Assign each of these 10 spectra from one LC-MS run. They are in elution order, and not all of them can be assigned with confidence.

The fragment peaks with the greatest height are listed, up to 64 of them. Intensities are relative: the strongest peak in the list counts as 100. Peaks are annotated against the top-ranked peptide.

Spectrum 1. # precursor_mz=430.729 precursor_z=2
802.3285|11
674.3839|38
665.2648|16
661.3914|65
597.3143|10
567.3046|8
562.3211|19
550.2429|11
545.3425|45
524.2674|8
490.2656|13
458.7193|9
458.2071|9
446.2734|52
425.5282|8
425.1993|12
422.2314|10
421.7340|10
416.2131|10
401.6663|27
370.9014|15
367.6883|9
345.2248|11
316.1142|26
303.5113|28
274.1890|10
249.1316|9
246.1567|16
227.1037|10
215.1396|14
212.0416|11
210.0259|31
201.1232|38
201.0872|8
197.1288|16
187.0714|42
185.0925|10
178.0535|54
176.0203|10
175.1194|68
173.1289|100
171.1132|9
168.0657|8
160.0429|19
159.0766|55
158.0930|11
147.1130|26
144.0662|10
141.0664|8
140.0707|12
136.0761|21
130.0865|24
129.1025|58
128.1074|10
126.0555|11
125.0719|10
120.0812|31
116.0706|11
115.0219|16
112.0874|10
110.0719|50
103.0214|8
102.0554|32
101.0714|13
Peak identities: 175.12 is y1 +R; 246.16 is y2 +A; 345.22 is y3 +V; 446.27 is y4 +T; 545.34 is y5 +V; 674.38 is y6 +E; 187.07 is b2 +DA; 316.11 is b3 +E; 158.09 is y1-NH3; 159.08 is a2; 102.06 is imm. E; 112.09 is imm. R-NH3
Top candidate: DAEVTVAR (prob. 0.95)
Explained intensity: 29%; Bonds covered: 6 of 7; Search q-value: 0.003; Measured neutral mass: 859.443 Da

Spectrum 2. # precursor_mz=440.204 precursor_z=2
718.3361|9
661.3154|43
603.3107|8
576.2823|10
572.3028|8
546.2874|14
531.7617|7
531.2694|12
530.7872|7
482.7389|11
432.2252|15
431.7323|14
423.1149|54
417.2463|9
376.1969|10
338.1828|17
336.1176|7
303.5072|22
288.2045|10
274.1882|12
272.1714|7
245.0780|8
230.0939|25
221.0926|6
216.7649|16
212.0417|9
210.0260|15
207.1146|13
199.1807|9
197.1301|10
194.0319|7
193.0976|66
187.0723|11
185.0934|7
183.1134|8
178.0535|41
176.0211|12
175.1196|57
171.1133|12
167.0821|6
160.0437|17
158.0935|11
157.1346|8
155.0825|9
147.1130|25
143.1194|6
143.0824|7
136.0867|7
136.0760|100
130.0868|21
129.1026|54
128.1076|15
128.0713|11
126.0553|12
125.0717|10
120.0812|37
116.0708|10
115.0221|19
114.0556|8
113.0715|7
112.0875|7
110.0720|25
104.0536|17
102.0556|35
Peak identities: -
Top candidate: none found
Measured neutral mass: 878.393 Da

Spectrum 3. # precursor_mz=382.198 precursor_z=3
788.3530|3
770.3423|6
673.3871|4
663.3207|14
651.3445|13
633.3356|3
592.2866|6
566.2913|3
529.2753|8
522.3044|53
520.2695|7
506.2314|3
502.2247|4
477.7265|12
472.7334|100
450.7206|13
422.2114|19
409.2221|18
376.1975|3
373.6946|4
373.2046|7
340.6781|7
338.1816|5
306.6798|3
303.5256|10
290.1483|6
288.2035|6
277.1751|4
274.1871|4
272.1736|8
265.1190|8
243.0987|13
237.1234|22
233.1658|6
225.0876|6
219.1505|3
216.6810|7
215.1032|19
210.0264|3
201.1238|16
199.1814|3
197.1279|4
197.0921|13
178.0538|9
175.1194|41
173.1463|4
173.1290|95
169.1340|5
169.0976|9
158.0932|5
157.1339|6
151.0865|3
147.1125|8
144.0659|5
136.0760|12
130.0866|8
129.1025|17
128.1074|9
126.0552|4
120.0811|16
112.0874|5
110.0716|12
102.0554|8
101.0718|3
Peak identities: 175.12 is y1 +R; 290.15 is y2 +D; 340.68 is y5(2+) +AYR; 422.21 is y6(2+) +Y; 472.73 is y7(2+) +T; 529.28 is y8(2+) +L; 201.12 is b2 +SL; 158.09 is y1-NH3; 592.29 is y4-NH3; 663.32 is y5-NH3; 520.27 is y8-H2O(2+); 173.13 is a2; 376.20 is p-H2O(3+); 237.12 is int TY-CO; 265.12 is int TY; 112.09 is imm. R-NH3; 136.08 is imm. Y
Top candidate: SLTYAYRDR (prob. 0.98)
Explained intensity: 49%; Bonds covered: 6 of 8; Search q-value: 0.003; Measured neutral mass: 1143.572 Da

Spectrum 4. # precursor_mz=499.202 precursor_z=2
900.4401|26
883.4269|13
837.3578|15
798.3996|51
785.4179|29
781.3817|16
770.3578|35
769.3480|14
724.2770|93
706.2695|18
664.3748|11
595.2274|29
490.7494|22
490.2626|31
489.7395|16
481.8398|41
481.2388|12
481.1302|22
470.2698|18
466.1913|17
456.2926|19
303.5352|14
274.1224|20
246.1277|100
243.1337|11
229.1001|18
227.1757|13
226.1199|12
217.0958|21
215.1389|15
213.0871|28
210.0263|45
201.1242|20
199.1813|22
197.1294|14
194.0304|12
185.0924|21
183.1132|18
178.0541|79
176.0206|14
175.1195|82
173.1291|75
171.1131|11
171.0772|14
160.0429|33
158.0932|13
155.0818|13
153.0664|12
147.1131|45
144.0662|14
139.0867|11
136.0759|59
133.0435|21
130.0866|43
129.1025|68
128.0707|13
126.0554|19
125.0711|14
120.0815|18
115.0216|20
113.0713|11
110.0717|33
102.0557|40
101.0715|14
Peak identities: 175.12 is y1 +R; 466.19 is y3 +MC[Carbamidomethyl]; 724.28 is y5 +EE; 837.36 is y6 +L; 274.12 is b2 +C[Carbamidomethyl]L; 158.09 is y1-NH3; 706.27 is y5-H2O; 133.04 is a1; 246.13 is a2; 102.06 is imm. E
Top candidate: C[Carbamidomethyl]LEEMC[Carbamidomethyl]R (prob. 0.85) / other (prob. 0.15)
Explained intensity: 24%; Bonds covered: 4 of 6; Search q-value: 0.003; Measured neutral mass: 996.389 Da

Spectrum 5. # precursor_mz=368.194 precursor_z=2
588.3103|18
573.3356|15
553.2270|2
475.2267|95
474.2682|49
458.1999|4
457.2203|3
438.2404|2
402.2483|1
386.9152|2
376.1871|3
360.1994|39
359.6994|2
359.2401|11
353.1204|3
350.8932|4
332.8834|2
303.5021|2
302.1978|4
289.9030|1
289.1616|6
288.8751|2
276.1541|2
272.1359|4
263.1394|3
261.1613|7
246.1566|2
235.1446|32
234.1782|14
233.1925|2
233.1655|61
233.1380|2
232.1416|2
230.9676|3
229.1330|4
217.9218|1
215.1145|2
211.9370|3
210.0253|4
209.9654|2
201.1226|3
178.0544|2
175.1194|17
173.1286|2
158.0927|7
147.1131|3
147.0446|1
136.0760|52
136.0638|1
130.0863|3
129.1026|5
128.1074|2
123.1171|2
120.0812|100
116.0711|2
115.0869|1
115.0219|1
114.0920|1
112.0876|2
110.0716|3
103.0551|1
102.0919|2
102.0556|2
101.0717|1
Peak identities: 175.12 is y1 +R; 232.14 is y2 +G; 289.16 is y3 +G; 360.20 is y4 +A; 475.23 is y5 +D; 588.31 is y6 +L; 261.16 is b2 +FL; 376.19 is b3 +D; 158.09 is y1-NH3; 215.11 is y2-NH3; 272.14 is y3-NH3; 457.22 is y5-H2O; 458.20 is y5-NH3; 233.17 is a2; 112.09 is imm. R-NH3; 120.08 is imm. F
Top candidate: FLDAGGR (prob. 0.95)
Explained intensity: 58%; Bonds covered: 6 of 6; Measured neutral mass: 734.373 Da

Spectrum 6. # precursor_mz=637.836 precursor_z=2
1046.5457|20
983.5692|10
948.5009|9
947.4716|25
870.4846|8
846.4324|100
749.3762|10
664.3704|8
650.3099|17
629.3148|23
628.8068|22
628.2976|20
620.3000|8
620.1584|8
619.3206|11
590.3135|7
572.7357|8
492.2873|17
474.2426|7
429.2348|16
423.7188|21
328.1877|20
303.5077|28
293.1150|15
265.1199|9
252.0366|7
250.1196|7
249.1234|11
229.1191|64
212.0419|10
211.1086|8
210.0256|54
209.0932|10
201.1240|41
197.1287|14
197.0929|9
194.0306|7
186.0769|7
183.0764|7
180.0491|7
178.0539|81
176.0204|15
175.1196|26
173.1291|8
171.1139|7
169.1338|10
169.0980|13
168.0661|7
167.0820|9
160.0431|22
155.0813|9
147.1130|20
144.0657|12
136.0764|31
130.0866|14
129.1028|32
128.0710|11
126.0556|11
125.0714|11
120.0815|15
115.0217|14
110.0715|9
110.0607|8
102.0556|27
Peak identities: 175.12 is y1 +R; 650.31 is y6; 749.38 is y7 +V; 846.43 is y8 +P; 423.72 is y8(2+); 947.47 is y9 +T; 474.24 is y9(2+); 1046.55 is y10 +V; 229.12 is b2 +VE; 328.19 is b3 +V; 429.23 is b4 +T; 211.11 is b2-H2O; 201.12 is a2; 629.31 is p-NH3(2+); 102.06 is imm. E
Top candidate: VEVTPVSSTAER (prob. 0.95)
Explained intensity: 38%; Bonds covered: 6 of 11; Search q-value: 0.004; Measured neutral mass: 1273.657 Da

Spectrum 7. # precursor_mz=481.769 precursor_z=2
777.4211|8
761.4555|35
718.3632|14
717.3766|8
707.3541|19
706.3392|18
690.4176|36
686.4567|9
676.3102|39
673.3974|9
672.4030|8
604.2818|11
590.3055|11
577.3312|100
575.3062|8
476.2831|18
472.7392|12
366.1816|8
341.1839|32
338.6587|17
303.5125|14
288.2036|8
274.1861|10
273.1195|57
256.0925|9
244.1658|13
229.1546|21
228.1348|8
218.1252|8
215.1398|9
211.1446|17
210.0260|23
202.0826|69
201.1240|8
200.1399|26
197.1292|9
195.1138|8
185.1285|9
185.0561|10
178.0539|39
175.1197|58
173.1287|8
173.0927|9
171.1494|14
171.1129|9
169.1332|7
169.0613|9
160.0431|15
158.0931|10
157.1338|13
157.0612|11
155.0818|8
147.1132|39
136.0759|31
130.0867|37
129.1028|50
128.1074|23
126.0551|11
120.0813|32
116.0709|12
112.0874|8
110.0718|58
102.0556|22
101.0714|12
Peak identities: 175.12 is y1 +R; 288.20 is y2 +L; 476.28 is y4 +ST; 577.33 is y5 +T; 690.42 is y6 +I; 761.46 is y7 +A; 202.08 is b2 +SN; 273.12 is b3 +A; 158.09 is y1-NH3; 672.40 is y6-H2O; 185.06 is b2-NH3; 256.09 is b3-NH3; 112.09 is imm. R-NH3
Top candidate: SNAITSTLR (prob. 0.95)
Explained intensity: 33%; Bonds covered: 6 of 8; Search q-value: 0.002; Measured neutral mass: 961.523 Da

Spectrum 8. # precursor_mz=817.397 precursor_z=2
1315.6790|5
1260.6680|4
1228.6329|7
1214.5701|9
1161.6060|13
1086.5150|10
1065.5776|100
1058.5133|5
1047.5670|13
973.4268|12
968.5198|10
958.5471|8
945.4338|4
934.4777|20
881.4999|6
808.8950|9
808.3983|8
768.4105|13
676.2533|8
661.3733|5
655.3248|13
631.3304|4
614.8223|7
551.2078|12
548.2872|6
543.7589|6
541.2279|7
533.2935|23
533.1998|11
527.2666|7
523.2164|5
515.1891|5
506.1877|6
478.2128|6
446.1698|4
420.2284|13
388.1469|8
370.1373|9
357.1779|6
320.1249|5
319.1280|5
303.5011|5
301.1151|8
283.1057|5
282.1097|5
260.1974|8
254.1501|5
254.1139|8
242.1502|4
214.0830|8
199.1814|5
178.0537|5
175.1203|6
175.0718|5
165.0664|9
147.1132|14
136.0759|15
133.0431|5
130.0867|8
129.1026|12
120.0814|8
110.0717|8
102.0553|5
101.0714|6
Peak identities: -
Top candidate: none found
Measured neutral mass: 1632.779 Da

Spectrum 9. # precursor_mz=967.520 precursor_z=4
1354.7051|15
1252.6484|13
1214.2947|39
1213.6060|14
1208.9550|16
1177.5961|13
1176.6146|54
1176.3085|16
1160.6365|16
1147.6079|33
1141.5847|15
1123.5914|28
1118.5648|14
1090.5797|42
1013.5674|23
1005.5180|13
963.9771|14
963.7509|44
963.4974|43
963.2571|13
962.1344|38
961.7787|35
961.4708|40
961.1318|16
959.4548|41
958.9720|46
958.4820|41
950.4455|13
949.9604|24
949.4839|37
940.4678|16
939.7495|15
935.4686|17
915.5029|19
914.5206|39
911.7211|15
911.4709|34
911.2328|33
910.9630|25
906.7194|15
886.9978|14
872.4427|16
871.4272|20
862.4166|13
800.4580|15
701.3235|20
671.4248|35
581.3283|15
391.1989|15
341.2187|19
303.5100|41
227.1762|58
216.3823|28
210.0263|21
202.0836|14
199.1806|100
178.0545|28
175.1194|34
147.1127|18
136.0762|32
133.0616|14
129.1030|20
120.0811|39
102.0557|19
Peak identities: 175.12 is y1 +R; 671.42 is y6; 800.46 is y7 +E; 914.52 is y8 +N; 1013.57 is y9 +V; 1160.64 is y10 +F; 887.00 is y16(2+); 1090.58 is y29(3+); 1123.59 is y30(3+) +V; 1214.29 is y33(3+) +NSA; 227.18 is b2 +LL; 341.22 is b3 +N; 581.33 is b6-NH3; 199.18 is a2; 963.26 is p-NH3(4+); 102.06 is imm. E; 120.08 is imm. F; 136.08 is imm. Y
Top candidate: LLNSAVANAEHNYQLDVNKLVISEAFVNEGPTLKR (prob. 0.90)
Explained intensity: 34%; Bonds covered: 11 of 34; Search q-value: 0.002; Measured neutral mass: 3866.051 Da

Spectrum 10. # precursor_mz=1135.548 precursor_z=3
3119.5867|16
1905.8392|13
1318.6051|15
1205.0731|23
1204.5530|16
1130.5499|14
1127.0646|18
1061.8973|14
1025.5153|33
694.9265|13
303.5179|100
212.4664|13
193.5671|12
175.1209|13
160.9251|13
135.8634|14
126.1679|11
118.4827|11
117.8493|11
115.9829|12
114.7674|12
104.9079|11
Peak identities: -
Top candidate: unknown
Measured neutral mass: 3403.622 Da

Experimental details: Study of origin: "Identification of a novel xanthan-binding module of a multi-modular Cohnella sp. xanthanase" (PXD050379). The origin of the sample is Cohnella sp. Culture supernatants in LDS buffer, short NuPAGE run, in-gel trypsin digestion; nanoLC C18 110 min gradient on Q Exactive HF-X, positive DDA HCD; MaxQuant LFQ. Sample details: strain: 56 VKM B-36720; genome: JAZDQE000000000; material: culture supernatant (secretome); extract: in-gel tryptic digest. Protein digestion was performed with trypsin. For these spectra the fragmentation method was HCD.